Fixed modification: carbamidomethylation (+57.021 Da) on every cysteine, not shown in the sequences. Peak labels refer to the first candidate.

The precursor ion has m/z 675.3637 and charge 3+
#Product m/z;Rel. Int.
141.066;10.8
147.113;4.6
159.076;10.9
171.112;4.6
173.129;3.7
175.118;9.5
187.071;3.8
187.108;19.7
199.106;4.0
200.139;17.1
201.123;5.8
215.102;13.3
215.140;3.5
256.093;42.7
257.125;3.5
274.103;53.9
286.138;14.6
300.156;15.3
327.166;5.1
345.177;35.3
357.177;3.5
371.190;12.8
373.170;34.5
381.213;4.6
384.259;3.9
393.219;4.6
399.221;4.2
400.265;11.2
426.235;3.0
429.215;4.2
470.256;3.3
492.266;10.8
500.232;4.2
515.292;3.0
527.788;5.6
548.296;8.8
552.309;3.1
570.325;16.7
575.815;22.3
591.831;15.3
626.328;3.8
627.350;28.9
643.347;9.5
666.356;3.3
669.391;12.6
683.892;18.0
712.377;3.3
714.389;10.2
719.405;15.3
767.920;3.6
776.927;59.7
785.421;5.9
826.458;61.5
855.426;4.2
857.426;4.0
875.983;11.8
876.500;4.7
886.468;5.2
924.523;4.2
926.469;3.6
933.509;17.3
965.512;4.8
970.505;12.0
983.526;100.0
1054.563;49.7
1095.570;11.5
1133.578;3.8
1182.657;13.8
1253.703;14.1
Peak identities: 141.066 b2-H2O, 147.113 y1, 159.076 b2, 171.112 internal-PT-CO, 187.071 internal-DA, 187.108 internal-DV-CO, 199.106 internal-PT, 200.139 internal-AK, 215.102 internal-DV, 256.093 b3-H2O, 274.103 b3, 286.138 internal-VDA, 300.156 internal-DAI, 345.177 a4, 371.190 internal-DAIA, 373.170 b4, 384.259 internal-AIAK, 393.219 y7 2+, 399.221 internal-VDAI, 400.265 y3, 492.266 y9 2+, 515.292 y4, 527.788 y10 2+, 591.831 y11 2+, 626.328 y5-NH3, 627.350 y12 2+, 643.347 y5, 683.892 y13 2+, 714.389 y6, 719.405 y14 2+, 767.920 y15-H2O 2+, 776.927 y15 2+, 785.421 y7, 826.458 y16 2+, 875.983 y17 2+, 886.468 y8, 933.509 y18 2+, 965.512 y9-H2O, 970.505 b10, 983.526 y9, 1054.563 y10, 1182.657 y11, 1253.703 y12
Call: GTDVVDAIAKAPTAAQDRPK
Estimated probability: 99%
Could also be: n/a
PTMs: none
Matched intensity: 83%
Backbone bonds with an ion: 17 of 19
Protein match: Peptidyl-prolyl cis-trans isomerase (fkpA, Q0RB00)
Protein positions: 141-160
Species: Frankia alni
Neutral mass: 2023.069 Da
Order taken from the database: G1-T2, R18-P19

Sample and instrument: The sample was prepared from Frankia alni. Pellets lysed in LDS buffer with bead-beating, short SDS-PAGE, single-band in-gel reduction, iodoacetamide alkylation and trypsin digestion. NanoLC C18 60 min gradient on a Q Exactive HF, Top20 data-dependent acquisition, spectral counting. The sample: strain: ACN14a. Digestion: trypsin. Recorded on Q Exactive HF.